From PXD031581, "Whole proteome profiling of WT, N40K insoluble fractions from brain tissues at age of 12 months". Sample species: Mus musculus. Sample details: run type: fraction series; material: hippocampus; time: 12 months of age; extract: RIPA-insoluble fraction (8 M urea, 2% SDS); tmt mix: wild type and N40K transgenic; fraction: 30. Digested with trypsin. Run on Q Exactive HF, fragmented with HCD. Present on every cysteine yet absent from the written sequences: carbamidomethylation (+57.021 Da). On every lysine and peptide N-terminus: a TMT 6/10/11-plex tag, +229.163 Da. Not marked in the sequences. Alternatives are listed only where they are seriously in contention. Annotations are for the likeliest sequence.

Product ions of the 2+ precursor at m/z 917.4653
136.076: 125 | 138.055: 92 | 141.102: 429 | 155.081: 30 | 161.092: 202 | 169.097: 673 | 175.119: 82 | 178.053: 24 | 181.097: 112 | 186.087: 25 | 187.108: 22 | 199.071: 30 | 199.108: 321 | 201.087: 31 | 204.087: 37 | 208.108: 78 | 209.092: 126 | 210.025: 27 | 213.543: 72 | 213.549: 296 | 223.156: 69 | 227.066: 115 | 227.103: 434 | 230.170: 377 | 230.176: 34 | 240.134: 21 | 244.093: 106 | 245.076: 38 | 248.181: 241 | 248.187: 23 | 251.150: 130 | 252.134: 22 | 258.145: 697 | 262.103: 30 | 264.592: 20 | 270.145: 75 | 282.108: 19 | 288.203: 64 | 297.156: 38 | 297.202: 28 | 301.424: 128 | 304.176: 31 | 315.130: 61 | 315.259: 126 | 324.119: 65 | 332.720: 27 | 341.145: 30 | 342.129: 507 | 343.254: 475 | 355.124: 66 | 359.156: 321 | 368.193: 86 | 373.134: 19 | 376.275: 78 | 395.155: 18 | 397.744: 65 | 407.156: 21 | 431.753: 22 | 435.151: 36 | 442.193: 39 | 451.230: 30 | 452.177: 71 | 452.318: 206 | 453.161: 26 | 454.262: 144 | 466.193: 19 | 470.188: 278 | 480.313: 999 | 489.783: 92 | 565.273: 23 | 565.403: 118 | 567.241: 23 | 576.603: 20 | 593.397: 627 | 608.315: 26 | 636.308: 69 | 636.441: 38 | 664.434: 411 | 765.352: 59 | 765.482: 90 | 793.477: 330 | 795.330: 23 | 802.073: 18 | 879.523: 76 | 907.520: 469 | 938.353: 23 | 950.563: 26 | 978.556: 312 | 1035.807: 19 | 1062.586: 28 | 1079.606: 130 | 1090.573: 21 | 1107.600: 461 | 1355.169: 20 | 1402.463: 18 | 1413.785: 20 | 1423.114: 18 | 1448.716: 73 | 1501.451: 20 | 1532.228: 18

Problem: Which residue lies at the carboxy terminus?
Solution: Alanine [A].

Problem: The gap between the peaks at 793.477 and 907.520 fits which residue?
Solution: The separation is 114.043, consistent with asparagine (N) at residue mass 114.043.

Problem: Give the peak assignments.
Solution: internal-PA-28 (141.102); y2 (161.092); internal-PA (169.097); internal-NA (186.087); internal-EP-28 (199.108); internal-AE (201.087); internal-EP-18 (209.092); internal-HL-28 (223.156); internal-ED-18 (227.066); internal-EP (227.103); tag ion (230.170); y3-18 (240.134); internal-EN (244.093); internal-ED (245.076); internal-HL (251.150); y3 (258.145); internal-QPA (297.156); internal-AEN (315.130); a1 (315.259); internal-PED-18 (324.119); internal-DQP (341.145); internal-PED (342.129); b1 (343.254); internal-EDQ-18 (355.124); y4-18 (368.193); internal-EDQ (373.134); internal-HLAE (451.230); a2 (452.318); internal-PEDQ (470.188); b2 (480.313); b7^2 (489.783); a3 (565.403); internal-PEDQP (567.241); b3 (593.397); a4 (636.441); b4 (664.434); a5 (765.482); b5 (793.477); a6 (879.523); b6 (907.520); a7 (950.563); b7 (978.556); a8 (1079.606); b8-17 (1090.573); b8 (1107.600); b11 (1448.716)

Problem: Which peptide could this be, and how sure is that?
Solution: LHLAENAEPEDQPAA 99%